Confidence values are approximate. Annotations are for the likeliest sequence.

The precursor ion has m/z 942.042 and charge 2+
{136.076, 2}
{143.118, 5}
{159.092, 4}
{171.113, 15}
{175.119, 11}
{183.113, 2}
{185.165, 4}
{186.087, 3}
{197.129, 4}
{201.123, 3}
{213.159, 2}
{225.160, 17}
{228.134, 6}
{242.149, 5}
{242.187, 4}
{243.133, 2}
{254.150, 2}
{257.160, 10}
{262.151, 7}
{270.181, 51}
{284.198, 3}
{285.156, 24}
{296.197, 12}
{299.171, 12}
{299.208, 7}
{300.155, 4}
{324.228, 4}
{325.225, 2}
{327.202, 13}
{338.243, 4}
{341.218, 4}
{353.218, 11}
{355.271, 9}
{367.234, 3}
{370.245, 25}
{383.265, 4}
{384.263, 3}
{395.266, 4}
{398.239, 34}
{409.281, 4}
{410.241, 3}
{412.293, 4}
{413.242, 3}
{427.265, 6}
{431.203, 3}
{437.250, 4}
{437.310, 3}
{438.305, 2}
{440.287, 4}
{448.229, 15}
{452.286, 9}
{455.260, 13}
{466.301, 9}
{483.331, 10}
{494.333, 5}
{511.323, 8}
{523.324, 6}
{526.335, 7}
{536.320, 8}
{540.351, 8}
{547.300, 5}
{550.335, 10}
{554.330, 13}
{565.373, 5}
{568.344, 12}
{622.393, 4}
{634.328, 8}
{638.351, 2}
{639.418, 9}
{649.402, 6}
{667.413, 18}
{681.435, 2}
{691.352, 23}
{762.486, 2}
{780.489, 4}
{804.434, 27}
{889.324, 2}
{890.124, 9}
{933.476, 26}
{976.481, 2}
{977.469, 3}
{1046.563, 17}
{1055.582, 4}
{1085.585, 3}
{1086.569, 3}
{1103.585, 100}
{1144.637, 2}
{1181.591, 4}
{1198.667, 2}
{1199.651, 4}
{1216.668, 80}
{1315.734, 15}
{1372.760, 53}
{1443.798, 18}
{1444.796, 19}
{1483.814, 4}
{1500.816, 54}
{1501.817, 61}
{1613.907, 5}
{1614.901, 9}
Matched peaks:
143.118 a(2)
159.092 Imm-W
171.113 b(2)
175.119 y(1)
185.165 int. VI-CO
186.087 int. GAG
213.159 int. VI
228.134 int. AGV
242.149 int. IGA
242.187 a(3)
243.133 int. LE
262.151 y(2)
270.181 b(3)
284.198 int. IGL
285.156 int. GAGV
299.171 int. IGAG
300.155 int. GLE
327.202 int. GVIG
341.218 int. VIGA
355.271 a(4)
383.265 b(4)
412.293 a(5)
413.242 int. IGLE
431.203 y(3)-NH3
440.287 b(5)
448.229 y(3)
483.331 a(6)
511.323 b(6)
540.351 a(7)
547.300 y(4)
550.335 b(7)-H2O
568.344 b(7)
634.328 y(5)
639.418 a(8)
649.402 b(8)-H2O
667.413 b(8)
691.352 y(6)
762.486 b(9)-H2O
804.434 y(7)
933.476 y(8)
1046.563 y(9)
1103.585 y(10)
1198.667 y(11)-H2O
1199.651 y(11)-NH3
1216.668 y(11)
1315.734 y(12)
1372.760 y(13)
1443.798 y(14)
1444.796 y(14) 13C
1500.816 y(15)
1501.817 y(15) 13C
1613.907 y(16)
1614.901 y(16) 13C
Top candidate: LGVIGAGVIGLELGSVWSR
Probability: 0.99
Runners-up: nothing close
PTMs: none | Intensity explained: 74% | Backbone bonds with an ion: 17 of 18 | Precursor neutral mass: 1882.069 Da | Residues the ladder does not order: L1-G2

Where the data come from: Proteolytic enzyme: trypsin. Run on Q Exactive.